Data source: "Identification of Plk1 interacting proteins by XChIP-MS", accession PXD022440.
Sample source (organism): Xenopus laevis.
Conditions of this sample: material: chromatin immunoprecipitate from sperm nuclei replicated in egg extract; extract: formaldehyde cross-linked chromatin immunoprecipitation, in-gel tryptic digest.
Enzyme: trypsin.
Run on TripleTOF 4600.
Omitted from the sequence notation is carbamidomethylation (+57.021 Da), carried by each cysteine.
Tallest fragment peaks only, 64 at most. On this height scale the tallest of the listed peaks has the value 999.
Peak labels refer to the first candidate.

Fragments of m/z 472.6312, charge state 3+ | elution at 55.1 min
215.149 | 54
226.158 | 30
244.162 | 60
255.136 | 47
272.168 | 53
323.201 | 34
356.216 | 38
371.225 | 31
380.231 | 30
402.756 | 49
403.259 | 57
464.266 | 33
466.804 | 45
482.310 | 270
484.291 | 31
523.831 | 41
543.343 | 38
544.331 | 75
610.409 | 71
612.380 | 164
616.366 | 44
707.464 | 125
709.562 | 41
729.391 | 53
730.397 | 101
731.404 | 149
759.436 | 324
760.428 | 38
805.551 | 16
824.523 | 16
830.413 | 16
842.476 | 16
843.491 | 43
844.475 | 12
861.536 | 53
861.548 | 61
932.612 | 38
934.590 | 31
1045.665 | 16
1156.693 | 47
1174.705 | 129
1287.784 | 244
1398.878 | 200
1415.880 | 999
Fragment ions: 272.168 is y2 +PR, 482.310 is y4 +PI, 610.409 is y5 +K, 707.464 is y6 +P, 402.756 is y7(2+) +P, 861.536 is y8 +G, 1045.665 is y10 +LA, 1174.705 is y11 +E, 1287.784 is y12 +L, 371.225 is b3 +KLE, 612.380 is b6 +LAG, 934.590 is b9 +PPK, 1156.693 is y11-H2O, 1415.880 is precursor, 380.231 is int GPPK
Top hit: KLELAGPPKPIPR
Reliability: very strong
PTMs: none; Chemical formula: C66H114N18O16; Theoretical neutral mass: 1414.8660 Da; Precursor mass error: +4.1 ppm; Bond coverage: 9 of 12; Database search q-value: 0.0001; Residues the ladder does not order: L4-A5, P10-I11, P12-R13